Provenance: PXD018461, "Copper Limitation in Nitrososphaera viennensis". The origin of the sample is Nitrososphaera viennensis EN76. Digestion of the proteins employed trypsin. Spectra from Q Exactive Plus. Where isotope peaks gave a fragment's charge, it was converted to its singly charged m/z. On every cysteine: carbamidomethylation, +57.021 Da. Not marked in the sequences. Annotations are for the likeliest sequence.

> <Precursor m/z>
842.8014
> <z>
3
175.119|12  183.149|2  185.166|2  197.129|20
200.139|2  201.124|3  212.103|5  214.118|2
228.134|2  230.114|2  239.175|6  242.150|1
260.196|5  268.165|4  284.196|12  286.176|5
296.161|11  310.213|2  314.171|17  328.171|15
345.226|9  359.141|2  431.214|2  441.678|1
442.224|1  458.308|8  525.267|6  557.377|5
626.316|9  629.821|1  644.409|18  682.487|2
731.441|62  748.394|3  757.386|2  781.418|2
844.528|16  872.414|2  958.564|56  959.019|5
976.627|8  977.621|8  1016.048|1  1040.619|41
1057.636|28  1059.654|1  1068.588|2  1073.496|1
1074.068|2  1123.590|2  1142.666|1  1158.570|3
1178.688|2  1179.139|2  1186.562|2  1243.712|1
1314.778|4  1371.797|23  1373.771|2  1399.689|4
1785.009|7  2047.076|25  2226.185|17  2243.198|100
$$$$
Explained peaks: 175.12 [y1 +R] | 345.23 [y3 +GI] | 458.31 [y4 +L] | 557.38 [y5 +V] | 644.41 [y6 +S] | 731.44 [y7 +S] | 844.53 [y8 +I] | 958.56 [y9 +N] | 1057.64 [y10 +V] | 1314.78 [y13 +GSI] | 1371.80 [y14 +G] | 1785.01 [y18] | 2047.08 [y20 +MM] | 2243.20 [y22 +PV] | 284.20 [b3 +AVI] | 1040.62 [y10-NH3] | 2226.19 [y22-NH3] | 626.32 [b13-H2O^2] | 197.13 [internal-PV] | 200.14 [internal-NI-CO] | 201.12 [internal-SI] | 214.12 [internal-VN] | 228.13 [internal-NI] | 310.21 [internal-VIP] | 328.17 [internal-PVM]
Candidate peptides:
- AVIPVMMNGNKGGSIVNISSVLGIR - very strong, 99%
Modifications: none | Calculated mass: 2525.3822 Da | Matched intensity: 79% | Cleavages seen: 14 of 24 | Observed mass: 2525.382 Da